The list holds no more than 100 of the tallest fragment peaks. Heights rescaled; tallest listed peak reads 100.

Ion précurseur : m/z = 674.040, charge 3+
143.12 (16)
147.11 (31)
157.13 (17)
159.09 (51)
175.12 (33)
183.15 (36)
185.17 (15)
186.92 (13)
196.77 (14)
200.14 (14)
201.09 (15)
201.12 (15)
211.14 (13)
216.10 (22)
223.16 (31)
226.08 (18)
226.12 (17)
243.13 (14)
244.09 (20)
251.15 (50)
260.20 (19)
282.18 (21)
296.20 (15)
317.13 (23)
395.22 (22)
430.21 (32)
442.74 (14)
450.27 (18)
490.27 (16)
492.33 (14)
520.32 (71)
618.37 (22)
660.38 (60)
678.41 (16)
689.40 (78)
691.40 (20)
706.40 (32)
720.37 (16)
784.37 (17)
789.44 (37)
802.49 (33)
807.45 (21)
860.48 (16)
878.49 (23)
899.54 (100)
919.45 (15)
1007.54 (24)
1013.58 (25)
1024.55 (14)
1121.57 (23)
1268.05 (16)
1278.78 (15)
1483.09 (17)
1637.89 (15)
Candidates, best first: {"HLVGLWTAENPIAMNLLK": "99%"}
Modifications: none; Elemental formula: C93H150N24O24S; Monoisotopic mass: 2019.0976 Da; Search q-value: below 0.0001; Measured neutral mass: 2019.098 Da; Residues whose order the peaks leave open: H1-L2, V3-L5, M14-L16
Explained peaks:
147.11  y(1)
159.09  immonium W
183.15  int. PI-CO
201.09  int. AE
211.14  int. PI
216.10  int. EN-CO
223.16  a(2)
226.08  int. EN-H2O
244.09  int. EN
251.15  b(2)
260.20  y(2)
282.18  int. PIA
317.13  int. AMN
395.22  b(7)-H2O²⁺
430.21  int. IAMN
450.27  y(8)²⁺
492.33  a(5)
520.32  b(5)
618.37  y(5)
678.41  a(6)
689.40  y(6)
706.40  b(6)
789.44  b(7)-H2O
802.49  y(7)
807.45  b(7)
860.48  b(8)-H2O
878.49  b(8)
899.54  y(8)
1007.54  b(9)
1013.58  y(9)
1121.57  b(10)

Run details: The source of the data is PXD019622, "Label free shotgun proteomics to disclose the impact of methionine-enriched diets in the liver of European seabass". The sample was taken from Dicentrarchus labrax. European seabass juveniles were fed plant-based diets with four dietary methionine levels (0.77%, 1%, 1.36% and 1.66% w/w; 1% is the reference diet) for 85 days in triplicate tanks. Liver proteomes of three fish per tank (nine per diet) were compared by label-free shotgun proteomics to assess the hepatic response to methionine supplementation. The proteins were cleaved with trypsin. The peptides were measured on Q Exactive.